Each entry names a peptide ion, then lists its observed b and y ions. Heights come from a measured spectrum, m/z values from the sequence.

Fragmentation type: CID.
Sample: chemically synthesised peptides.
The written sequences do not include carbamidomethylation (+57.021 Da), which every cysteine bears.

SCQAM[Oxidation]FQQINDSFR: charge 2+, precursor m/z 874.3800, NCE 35
248.0699 1 (b2), 322.1874 8 (y2), 376.1285 6 (b3), 409.2194 27 (y3), 440.2196 4 (y7²⁺), 447.1656 9 (b4), 504.2489 3 (y8²⁺), 524.2463 24 (y4)
594.2010 22 (b5), 638.2892 100 (y5), 651.3008 3 (y10²⁺), 686.8193 3 (y11²⁺), 741.2695 46 (b6), 751.3734 67 (y6), 830.8640 20 (y13²⁺), 879.4319 10 (y7)
997.3866 20 (b8), 1007.4905 47 (y8), 1110.4707 48 (b9), 1154.5588 48 (y9), 1224.5135 13 (b10), 1301.5942 30 (y10), 1339.5405 16 (b11), 1372.6315 24 (y11)
1426.5726 6 (b12), 1500.6899 5 (y12), 1573.6410 11 (b13)

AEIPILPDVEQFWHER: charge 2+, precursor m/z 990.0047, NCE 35
411.2238 2 (b4), 441.2205 2 (y3), 524.3079 8 (b5), 627.2997 3 (y4), 637.3920 9 (b6), 671.8124 9 (y10²⁺), 728.3544 6 (y11²⁺), 774.3682 2 (y5)
833.4229 100 (y13²⁺), 889.9648 22 (y14²⁺), 902.4268 3 (y6), 948.5400 1 (b9), 1031.4694 3 (y7), 1130.5377 4 (y8), 1245.5647 1 (y9), 1342.6174 60 (y10)
1455.7015 7 (y11), 1538.7889 1 (b13), 1568.7856 1 (y12), 1665.8384 4 (y13)

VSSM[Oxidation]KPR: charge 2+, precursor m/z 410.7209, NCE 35
175.1190 3 (y1), 187.1077 12 (b2), 272.1717 25 (y2), 274.1397 6 (b3), 317.6707 75 (y5²⁺), 361.1867 100 (y6²⁺), 400.2667 12 (y3), 421.1751 3 (b4)
547.3021 12 (y4), 549.2701 3 (b5), 634.3341 41 (y5), 721.3661 12 (y6)

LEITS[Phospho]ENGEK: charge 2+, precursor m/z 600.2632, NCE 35
243.1339 80 (b2), 276.1554 5 (y2), 288.6348 2 (y5²⁺), 333.1768 11 (y3), 356.2180 24 (b3), 372.1340 1 (y6²⁺), 422.6578 8 (y7²⁺), 447.2198 13 (y4)
457.2657 22 (b4), 479.1999 37 (y8²⁺), 543.7212 20 (y9²⁺), 576.2624 23 (y5), 624.2640 4 (b5), 743.2607 26 (y6), 753.3066 6 (b6), 844.3084 62 (y7)
867.3495 16 (b7), 924.3710 13 (b8), 957.3925 100 (y8), 1053.4136 8 (b9), 1086.4351 2 (y9)

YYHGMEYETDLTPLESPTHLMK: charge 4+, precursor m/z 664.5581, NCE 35
232.6001 2 (b3²⁺), 242.8038 3 (y6³⁺), 261.1108 3 (b4²⁺), 278.1533 2 (y2), 315.1756 2 (y5²⁺), 326.6310 3 (b5²⁺), 327.1339 3 (b2), 363.7020 5 (y6²⁺)
384.8742 8 (y10³⁺), 391.2374 7 (y3), 407.2180 14 (y7²⁺), 418.5568 2 (y11³⁺), 456.2515 3 (y12³⁺), 464.1928 5 (b3), 472.6840 10 (b7²⁺), 494.5938 5 (y13³⁺)
521.2143 2 (b4), 528.2963 29 (y4), 537.2053 42 (b8²⁺), 576.8077 71 (y10²⁺), 587.7291 25 (b9²⁺), 625.6450 20 (y16³⁺), 627.3315 61 (y11²⁺), 629.3439 14 (y5)
645.2426 42 (b10²⁺), 652.2548 44 (b5), 683.8736 37 (y12²⁺), 701.7846 15 (b11²⁺), 712.3394 3 (y18³⁺), 726.3967 12 (y6), 731.3465 7 (y19³⁺), 741.3871 49 (y13²⁺)
752.3085 20 (b12²⁺), 777.0328 3 (y20³⁺), 781.2974 22 (b6), 791.9109 100 (y14²⁺), 793.3597 20 (b20³⁺), 800.8348 5 (b13²⁺), 813.4287 7 (y7), 831.3873 3 (y21³⁺)
837.0399 3 (b21³⁺), 856.4322 24 (y15²⁺), 857.3769 12 (b14²⁺), 921.8982 7 (b15²⁺), 937.9639 14 (y16²⁺), 942.4713 7 (y8), 944.3607 12 (b7), 965.4142 3 (b16²⁺)
1002.4852 3 (y17²⁺), 1013.9406 2 (b17²⁺), 1064.4645 2 (b18²⁺), 1068.0054 3 (y18²⁺), 1073.4033 14 (b8), 1152.6082 5 (y10), 1174.4509 2 (b9), 1289.4779 2 (b10)

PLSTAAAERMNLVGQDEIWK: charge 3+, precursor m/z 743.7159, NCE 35
298.1761 4 (b3), 333.1921 3 (y2), 399.2238 1 (b4), 409.7058 1 (y6²⁺), 446.2762 2 (y3), 449.2431 3 (b9²⁺), 470.2609 5 (b5), 514.7633 1 (b10²⁺)
541.2980 5 (b6), 544.2928 3 (y9²⁺), 571.7848 5 (b11²⁺), 575.3188 3 (y4), 601.3142 2 (y10²⁺), 612.3351 3 (b7), 628.3268 17 (b12²⁺), 677.8610 10 (b13²⁺)
690.3457 3 (y5), 706.3718 6 (b14²⁺), 770.4011 6 (b15²⁺), 809.4063 6 (y13²⁺), 818.4043 3 (y6), 827.9145 4 (b16²⁺), 844.9249 14 (y14²⁺), 875.4258 22 (y7)
880.4434 32 (y15²⁺), 892.4358 22 (b17²⁺), 897.4789 2 (b9), 915.9620 9 (y16²⁺), 948.9778 12 (b18²⁺), 966.4858 18 (y17²⁺), 974.4942 10 (y8), 1010.0018 100 (y18²⁺)
1028.5193 2 (b10), 1042.0175 4 (b19²⁺), 1066.5438 10 (y19²⁺), 1087.5782 2 (y9), 1142.5623 2 (b11), 1255.6464 2 (b12), 1332.6616 1 (y11)

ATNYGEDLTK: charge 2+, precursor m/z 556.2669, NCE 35
173.0921 8 (b2), 248.1605 12 (y2), 287.1350 12 (b3), 361.2445 5 (y3), 413.2031 1 (y7²⁺), 450.1983 29 (b4), 470.2245 50 (y8²⁺), 476.2715 17 (y4)
507.2198 7 (b5), 520.7484 18 (y9²⁺), 605.3141 11 (y5), 636.2624 3 (b6), 662.3356 100 (y6), 751.2893 4 (b7), 825.3989 35 (y7), 864.3734 5 (b8)
939.4418 43 (y8), 965.4211 6 (b9)

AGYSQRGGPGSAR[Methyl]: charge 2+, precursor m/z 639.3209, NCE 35
189.1346 6 (y1), 260.1717 4 (y2), 292.1292 3 (b3), 347.2037 4 (y3), 360.6748 4 (b7²⁺), 379.1612 5 (b4), 386.2146 6 (y8²⁺), 404.2252 2 (y4)
450.2439 4 (y9²⁺), 466.2227 2 (b10²⁺), 493.7599 7 (y10²⁺), 501.2780 29 (y5), 507.2198 5 (b5), 509.7387 2 (b11²⁺), 545.2573 3 (b12²⁺), 558.2994 20 (y6)
575.2916 13 (y11²⁺), 603.8024 5 (y12²⁺), 615.3209 100 (y7), 663.3209 23 (b6), 720.3423 7 (b7), 777.3638 20 (b8), 874.4166 2 (b9), 931.4380 8 (b10)
1018.4701 14 (b11), 1089.5072 50 (b12)

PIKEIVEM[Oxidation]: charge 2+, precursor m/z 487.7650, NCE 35
166.0532 43 (y1), 211.1441 21 (b2), 295.0958 31 (y2), 339.2391 13 (b3), 340.7207 3 (b6²⁺), 382.6966 2 (y6²⁺), 394.1642 36 (y3), 405.2420 12 (b7²⁺)
468.2816 14 (b4), 507.2483 5 (y4), 581.3657 44 (b5), 636.2909 11 (y5), 680.4341 89 (b6), 764.3859 100 (y6), 809.4767 68 (b7), 877.4699 16 (y7)

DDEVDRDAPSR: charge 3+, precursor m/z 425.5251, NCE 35
175.1190 2 (y1), 215.6241 1 (y4²⁺), 231.0612 27 (b2), 262.1510 3 (y2), 273.1375 3 (y5²⁺), 351.1881 8 (y6²⁺), 359.2037 54 (y3), 360.1038 26 (b3)
365.6537 4 (b6²⁺), 408.7016 62 (y7²⁺), 430.2408 2 (y4), 458.6858 55 (b8²⁺), 459.1722 60 (b4), 507.2122 2 (b9²⁺), 522.7571 100 (y9²⁺), 545.2678 14 (y5)
550.7281 3 (b10²⁺), 574.1991 3 (b5), 580.2706 12 (y10²⁺), 730.3002 1 (b6), 845.3271 1 (b7), 916.3643 2 (b8)

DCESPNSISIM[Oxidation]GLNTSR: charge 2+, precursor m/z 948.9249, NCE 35
363.1987 3 (y3), 405.1075 2 (b3), 477.2416 10 (y4), 492.1395 7 (b4), 590.3256 2 (y5), 647.3471 19 (y6), 703.2352 18 (b6), 746.8749 9 (y14²⁺)
790.2672 4 (b7), 794.3825 26 (y7), 811.3961 3 (y15²⁺), 891.4114 2 (y16²⁺), 903.3513 33 (b8), 907.4666 14 (y8), 990.3833 3 (b9), 994.4986 100 (y9)
1103.4674 6 (b10), 1107.5826 11 (y10), 1194.6147 9 (y11), 1250.5028 6 (b11), 1308.6576 2 (y12), 1405.7104 23 (y13), 1420.6083 7 (b13), 1492.7424 8 (y14)
1534.6512 2 (b14), 1635.6989 2 (b15), 1722.7310 1 (b16)

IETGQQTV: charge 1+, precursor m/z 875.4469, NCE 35
344.1816 3 (b3), 347.1925 6 (y3), 475.2511 4 (y4), 529.2617 25 (b5), 532.2725 6 (y5), 633.3203 100 (y6), 657.3203 66 (b6), 758.3679 64 (b7)
762.3629 4 (y7)

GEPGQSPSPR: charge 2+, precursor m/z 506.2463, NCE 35
187.0713 1 (b2), 413.2143 100 (y8²⁺), 456.2565 3 (y4), 469.2041 3 (b5), 543.2885 4 (y5), 556.2361 2 (b6), 825.4213 6 (y8)

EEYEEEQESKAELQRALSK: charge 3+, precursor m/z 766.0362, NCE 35
234.1448 2 (y2), 259.0925 5 (b2), 347.2289 1 (y3), 408.2585 6 (y7²⁺), 418.2660 2 (y4), 422.1558 7 (b3), 472.7798 2 (y8²⁺), 508.2984 5 (y9²⁺)
551.1984 3 (b4), 572.3458 5 (y10²⁺), 574.3671 4 (y5), 615.8619 17 (y11²⁺), 641.2595 1 (b10²⁺), 680.2410 100 (b5), 702.4257 7 (y6), 741.2994 1 (b12²⁺)
744.4125 24 (y13²⁺), 797.8414 1 (b13²⁺), 809.2836 45 (b6), 815.5098 6 (y7), 873.4550 88 (y15²⁺), 937.9763 57 (y16²⁺), 939.9213 2 (b15²⁺), 944.5524 3 (y8)
975.4398 2 (b16²⁺), 1015.5895 3 (y9), 1019.5080 84 (y17²⁺), 1031.9818 6 (b17²⁺), 1066.3848 14 (b8), 1075.4978 15 (b18²⁺), 1084.0293 1 (y18²⁺)